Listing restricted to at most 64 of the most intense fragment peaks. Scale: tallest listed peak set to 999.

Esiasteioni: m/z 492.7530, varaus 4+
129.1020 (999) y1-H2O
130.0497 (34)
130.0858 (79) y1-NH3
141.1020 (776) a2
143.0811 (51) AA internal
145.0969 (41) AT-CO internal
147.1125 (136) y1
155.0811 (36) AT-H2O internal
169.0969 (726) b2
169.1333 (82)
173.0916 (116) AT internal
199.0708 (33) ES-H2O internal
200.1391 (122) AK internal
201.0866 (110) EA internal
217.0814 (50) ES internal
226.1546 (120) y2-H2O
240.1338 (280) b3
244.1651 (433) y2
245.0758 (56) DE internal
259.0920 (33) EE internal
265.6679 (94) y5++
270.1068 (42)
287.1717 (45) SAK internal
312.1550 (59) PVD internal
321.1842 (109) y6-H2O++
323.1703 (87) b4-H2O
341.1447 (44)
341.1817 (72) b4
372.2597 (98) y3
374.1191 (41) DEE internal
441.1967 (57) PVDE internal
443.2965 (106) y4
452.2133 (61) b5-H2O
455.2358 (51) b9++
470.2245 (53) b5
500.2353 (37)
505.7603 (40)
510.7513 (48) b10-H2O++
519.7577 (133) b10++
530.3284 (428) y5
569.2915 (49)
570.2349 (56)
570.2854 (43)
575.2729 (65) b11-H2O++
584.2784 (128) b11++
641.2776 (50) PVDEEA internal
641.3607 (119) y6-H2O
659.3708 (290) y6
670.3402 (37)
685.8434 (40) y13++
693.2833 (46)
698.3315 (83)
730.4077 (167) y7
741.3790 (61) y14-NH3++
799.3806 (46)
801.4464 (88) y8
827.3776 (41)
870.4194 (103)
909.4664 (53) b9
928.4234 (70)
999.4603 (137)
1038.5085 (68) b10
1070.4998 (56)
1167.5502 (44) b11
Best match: [+26.0157]-AAATEKPVDEEAAESAKPK (0.85) / something else (0.15)
Mass error: -0.9 ppm
Backbone bonds with an ion: 15 of 18
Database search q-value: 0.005

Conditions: This sample is of Marchantia polymorpha origin. Proteolytic enzyme: trypsin. Which instrument and fragmentation? Orbitrap Exploris 480 and HCD.